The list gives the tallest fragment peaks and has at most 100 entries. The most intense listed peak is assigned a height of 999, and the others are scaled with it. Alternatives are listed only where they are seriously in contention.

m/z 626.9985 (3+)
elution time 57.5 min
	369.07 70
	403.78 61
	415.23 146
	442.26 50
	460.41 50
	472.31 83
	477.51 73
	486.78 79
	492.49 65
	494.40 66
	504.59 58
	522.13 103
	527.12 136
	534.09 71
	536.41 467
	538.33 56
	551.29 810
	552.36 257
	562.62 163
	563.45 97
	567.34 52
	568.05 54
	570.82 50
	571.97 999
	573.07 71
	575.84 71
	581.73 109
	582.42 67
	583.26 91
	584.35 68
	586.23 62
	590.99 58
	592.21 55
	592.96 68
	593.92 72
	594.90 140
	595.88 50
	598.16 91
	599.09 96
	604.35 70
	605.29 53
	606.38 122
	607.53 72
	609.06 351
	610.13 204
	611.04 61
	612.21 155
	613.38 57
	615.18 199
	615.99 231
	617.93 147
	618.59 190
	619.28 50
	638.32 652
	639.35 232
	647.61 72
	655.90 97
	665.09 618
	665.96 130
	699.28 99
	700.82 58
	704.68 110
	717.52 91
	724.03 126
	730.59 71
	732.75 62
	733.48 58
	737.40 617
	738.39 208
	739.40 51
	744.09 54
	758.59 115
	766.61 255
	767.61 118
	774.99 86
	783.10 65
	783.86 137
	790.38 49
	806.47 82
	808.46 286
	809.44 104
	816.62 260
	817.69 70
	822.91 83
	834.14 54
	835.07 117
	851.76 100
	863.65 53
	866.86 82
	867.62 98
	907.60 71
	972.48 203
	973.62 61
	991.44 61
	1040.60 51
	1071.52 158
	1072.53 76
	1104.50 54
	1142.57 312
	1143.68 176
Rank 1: VDVTGGSTPSAVAVSGFVTK - 0.99
Mods: none | Chemical formula: C82H135N21O29 | Monoisotopic mass: 1877.9735 Da | Precursor mass error: +0.1 ppm | Explained intensity: 53% | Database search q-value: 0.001 | Protein match: Precursor of the S-layer proteins (slpA, Q183M8) | Location: 237-256 | Species: Clostridioides difficile | Stretches of unproven order: V1-V3, G6-T8, P9-A11, F17-V18
Annotated peaks: b13^2 at 571.97, y5 at 551.29, y6 at 638.32, b15^2 at 665.09, y7 at 737.40, b12^2 at 536.41, b13 at 1142.57, y8 at 808.46, b18^2 at 816.62, y5 isotope at 552.36, y6 isotope at 639.35, y7 isotope at 738.39, b11 at 972.48, b13 isotope at 1143.68, b12 at 1071.52, b4 at 415.23, y17^2 at 783.86, y15^2 at 704.68, y12^2 at 581.73, y8 isotope at 809.44, b8-H2O at 699.28, b15-H2O^2 at 655.90, b5 at 472.31, b19^2 at 866.86, b12 isotope at 1072.53, y9 at 907.60, y4 at 494.40, b11 isotope at 973.62

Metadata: Sampled organism(s): Clostridioides difficile 050-P50-2011. The sample was digested using trypsin. Instrument: LTQ Orbitrap Elite, CID. Fragment masses are of low resolution, good to about 0.5 m/z.